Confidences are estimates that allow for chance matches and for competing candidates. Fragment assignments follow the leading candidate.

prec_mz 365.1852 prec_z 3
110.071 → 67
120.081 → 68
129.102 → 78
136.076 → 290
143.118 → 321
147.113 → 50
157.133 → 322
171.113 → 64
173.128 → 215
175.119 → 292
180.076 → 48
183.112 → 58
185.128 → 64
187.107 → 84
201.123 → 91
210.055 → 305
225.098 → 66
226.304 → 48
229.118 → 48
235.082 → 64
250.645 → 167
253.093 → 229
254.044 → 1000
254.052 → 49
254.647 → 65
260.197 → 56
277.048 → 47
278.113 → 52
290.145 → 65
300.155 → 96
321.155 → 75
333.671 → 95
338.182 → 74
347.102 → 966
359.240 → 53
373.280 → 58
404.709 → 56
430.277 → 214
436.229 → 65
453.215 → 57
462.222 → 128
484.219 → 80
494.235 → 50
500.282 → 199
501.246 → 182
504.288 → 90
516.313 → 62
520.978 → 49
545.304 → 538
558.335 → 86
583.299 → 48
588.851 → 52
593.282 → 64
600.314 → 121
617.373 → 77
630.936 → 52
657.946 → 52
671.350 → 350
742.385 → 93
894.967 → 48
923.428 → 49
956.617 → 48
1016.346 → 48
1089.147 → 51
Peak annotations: {"110.071": "imm. H", "136.076": "imm. Y", "143.118": "a2", "171.113": "b2", "175.119": "y1", "321.155": "y2-NH3", "338.182": "y2", "404.709": "y6(2+)", "453.215": "y7-H2O(2+)", "462.222": "y7(2+)", "484.219": "y3-NH3", "494.235": "b5", "501.246": "y3", "600.314": "y4", "671.350": "y5", "923.428": "y7"}
First choice: GLDHAVYYR, probability 0.99
Chemical formula: C50H72N14O14
Monoisotopic mass: 1092.5352 Da
Organism: Chlamydomonas reinhardtii
Neutral mass: 1092.534 Da

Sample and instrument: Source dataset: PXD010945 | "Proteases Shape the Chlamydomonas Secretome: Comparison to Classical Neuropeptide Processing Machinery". Organism of origin: Chlamydomonas reinhardtii. Recorded for this sample: material: soluble secretome of mating gametes; extract: SDS-PAGE gel slice, tryptic digest. Proteolysis was carried out with trypsin. The instrument in this experiment was Orbitrap Fusion.